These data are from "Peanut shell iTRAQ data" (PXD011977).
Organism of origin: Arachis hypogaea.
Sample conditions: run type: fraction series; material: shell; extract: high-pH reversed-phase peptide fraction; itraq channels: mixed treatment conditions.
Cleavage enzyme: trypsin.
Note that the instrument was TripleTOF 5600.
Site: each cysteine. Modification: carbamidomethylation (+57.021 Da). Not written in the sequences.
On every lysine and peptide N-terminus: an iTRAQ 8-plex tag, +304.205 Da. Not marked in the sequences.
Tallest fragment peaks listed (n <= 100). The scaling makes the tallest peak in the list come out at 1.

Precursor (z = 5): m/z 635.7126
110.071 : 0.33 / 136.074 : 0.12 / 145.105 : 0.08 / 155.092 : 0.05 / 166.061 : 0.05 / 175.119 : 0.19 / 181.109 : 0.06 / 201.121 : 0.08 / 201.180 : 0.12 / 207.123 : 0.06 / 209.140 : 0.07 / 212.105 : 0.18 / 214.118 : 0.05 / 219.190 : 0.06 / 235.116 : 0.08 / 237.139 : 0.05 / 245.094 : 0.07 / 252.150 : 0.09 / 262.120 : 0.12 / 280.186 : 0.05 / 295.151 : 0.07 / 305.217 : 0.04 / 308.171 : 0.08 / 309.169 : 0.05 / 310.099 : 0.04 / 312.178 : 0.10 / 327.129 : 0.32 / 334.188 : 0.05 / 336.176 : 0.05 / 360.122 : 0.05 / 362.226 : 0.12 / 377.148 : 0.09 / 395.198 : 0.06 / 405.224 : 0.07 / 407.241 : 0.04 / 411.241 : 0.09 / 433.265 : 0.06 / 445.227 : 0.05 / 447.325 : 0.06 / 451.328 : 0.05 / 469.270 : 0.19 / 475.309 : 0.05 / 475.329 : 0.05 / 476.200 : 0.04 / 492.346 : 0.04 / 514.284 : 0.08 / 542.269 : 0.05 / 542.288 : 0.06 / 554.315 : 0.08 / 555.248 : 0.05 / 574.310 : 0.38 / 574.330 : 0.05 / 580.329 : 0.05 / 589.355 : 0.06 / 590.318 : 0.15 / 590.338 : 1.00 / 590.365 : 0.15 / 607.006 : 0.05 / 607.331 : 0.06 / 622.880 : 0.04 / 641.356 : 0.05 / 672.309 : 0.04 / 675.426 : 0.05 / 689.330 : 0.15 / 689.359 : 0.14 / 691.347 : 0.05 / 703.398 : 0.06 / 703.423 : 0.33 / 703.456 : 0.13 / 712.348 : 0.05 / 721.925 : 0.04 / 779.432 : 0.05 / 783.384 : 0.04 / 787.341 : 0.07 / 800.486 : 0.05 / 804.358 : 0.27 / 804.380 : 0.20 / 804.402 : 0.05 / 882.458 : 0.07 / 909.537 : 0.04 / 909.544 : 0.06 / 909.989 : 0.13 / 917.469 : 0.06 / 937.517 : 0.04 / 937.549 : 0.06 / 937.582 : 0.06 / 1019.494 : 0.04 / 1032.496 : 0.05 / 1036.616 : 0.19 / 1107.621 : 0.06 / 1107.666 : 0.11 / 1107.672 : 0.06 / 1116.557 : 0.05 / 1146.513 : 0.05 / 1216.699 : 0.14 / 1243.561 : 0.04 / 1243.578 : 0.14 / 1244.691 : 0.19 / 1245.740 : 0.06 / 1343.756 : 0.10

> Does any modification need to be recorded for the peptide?
None to report.

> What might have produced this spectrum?
GLDIPHVAHVVNFDLPNDIDDYVHR
Certainty: very high

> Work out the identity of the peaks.
y1 (175.119), y2 (312.178), y3 (411.241), y4 (574.310), y5 (689.330), y6 (804.358), y9 (1146.513), y10 (1243.578), b3 (590.338), b4 (703.423), b5 (800.486), b6 (937.549), b6^2 (469.270), b7 (1036.616), b8 (1107.666), b9 (1244.691), b10 (1343.756), b11^2 (721.925), b14^2 (909.989), b14^3 (607.006), y2-NH3 (295.151), y5-NH3 (672.309), y6-NH3 (787.341), a2 (447.325), a6 (909.544), a9 (1216.699), int VN (214.118), int NF (262.120), int HVA (308.171), int PND (327.129), int PHV (334.188), int PHVA (405.224), int VAHV (407.241), int HVAH (445.227), imm. H (110.071), imm. Y (136.074)

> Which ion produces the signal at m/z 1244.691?
Peak at m/z 1244.691, assigned b9: the first 9 residues (GLDIPHVAH), charge 1+.